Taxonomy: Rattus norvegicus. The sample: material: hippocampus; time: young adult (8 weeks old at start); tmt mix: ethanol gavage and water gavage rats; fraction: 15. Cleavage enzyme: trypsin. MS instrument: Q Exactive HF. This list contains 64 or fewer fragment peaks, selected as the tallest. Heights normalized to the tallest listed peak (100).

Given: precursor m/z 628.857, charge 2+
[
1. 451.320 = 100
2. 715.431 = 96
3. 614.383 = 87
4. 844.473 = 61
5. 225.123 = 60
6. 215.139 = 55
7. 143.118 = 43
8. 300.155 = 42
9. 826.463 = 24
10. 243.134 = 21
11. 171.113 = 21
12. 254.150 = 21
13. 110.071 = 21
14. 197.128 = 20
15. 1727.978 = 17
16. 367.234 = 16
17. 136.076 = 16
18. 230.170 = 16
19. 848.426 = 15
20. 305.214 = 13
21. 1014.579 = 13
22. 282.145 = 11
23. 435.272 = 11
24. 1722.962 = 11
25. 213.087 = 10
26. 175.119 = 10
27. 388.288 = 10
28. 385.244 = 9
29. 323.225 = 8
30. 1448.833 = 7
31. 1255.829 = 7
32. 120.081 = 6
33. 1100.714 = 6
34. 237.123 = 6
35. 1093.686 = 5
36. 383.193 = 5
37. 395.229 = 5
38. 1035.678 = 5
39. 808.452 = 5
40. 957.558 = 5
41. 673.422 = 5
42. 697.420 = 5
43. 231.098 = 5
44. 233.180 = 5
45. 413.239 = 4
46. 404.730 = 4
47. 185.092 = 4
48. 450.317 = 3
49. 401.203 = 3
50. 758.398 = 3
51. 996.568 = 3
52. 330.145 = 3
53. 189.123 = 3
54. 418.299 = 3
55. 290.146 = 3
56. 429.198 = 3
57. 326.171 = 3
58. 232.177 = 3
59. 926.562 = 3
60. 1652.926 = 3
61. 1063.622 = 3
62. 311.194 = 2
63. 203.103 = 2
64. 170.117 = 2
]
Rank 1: ELGLETYK[TMTpro] - weak; alternatively ELGIETYK[TMTpro] - weak
Peak assignments for the leading candidate:
136.08 → immonium Y
143.12 → internal LG-CO
171.11 → internal LG
203.10 → internal ET-CO
213.09 → internal ET-H2O
215.14 → a2
225.12 → b2-H2O
231.10 → internal ET
243.13 → b2
282.15 → b3-H2O
300.16 → b3
305.21 → intact tag
385.24 → a4
395.23 → b4-H2O
401.20 → internal GLET
413.24 → b4
451.32 → y1
614.38 → y2
697.42 → y3-H2O
715.43 → y3
826.46 → y4-H2O
844.47 → y4
957.56 → y5
996.57 → y6-H2O
1014.58 → y6